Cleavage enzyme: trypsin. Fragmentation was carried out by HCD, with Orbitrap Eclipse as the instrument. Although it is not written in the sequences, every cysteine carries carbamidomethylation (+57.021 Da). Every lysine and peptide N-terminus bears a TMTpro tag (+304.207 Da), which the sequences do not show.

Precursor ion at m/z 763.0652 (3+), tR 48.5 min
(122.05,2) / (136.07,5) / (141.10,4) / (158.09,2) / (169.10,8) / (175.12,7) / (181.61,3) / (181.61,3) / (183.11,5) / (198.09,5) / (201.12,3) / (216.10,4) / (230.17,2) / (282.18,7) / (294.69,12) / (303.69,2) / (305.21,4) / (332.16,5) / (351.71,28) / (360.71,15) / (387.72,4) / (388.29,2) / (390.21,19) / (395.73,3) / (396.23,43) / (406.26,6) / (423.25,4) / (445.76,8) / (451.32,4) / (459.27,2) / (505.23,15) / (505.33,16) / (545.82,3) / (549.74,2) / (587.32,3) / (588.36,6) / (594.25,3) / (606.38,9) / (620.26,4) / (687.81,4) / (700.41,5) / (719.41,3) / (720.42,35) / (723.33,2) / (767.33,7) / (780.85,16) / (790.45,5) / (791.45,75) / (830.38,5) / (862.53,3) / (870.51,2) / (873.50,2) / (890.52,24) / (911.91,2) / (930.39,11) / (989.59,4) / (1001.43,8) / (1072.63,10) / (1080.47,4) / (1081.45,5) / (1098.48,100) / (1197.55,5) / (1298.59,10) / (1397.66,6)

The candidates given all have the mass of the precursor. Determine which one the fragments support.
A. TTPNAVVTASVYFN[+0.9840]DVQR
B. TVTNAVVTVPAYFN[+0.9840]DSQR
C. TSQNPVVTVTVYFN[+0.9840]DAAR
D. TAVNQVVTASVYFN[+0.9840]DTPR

B, sequence TVTNAVVTVPAYFN[+0.9840]DSQR. In terms of matched b and y ions, the counts are 2 for A, 19 for B, 2 for C and 2 for D.

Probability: 99%
Interpreted peaks:
175.12: y1
390.21: y3
505.23: y4
620.26: y5
767.33: y6
930.39: y7
1001.43: y8
1098.48: y9
549.74: y9^2
1197.55: y10
1298.59: y11
1397.66: y12
406.26: b1
505.33: b2
606.38: b3
720.42: b4
791.45: b5
890.52: b6
989.59: b7
158.09: y1-17
1080.47: y9-18
1081.45: y9-17
588.36: b3-18
873.50: b6-17
1072.63: b8-18
862.53: a6
141.10: internal PA-28
169.10: internal PA
183.11: internal VT-18
198.09: internal TN-18
201.12: internal VT
216.10: internal TN
332.16: internal PAY
594.25: internal PAYFN[+0.9840]
136.07: immonium Y
305.21: tag ion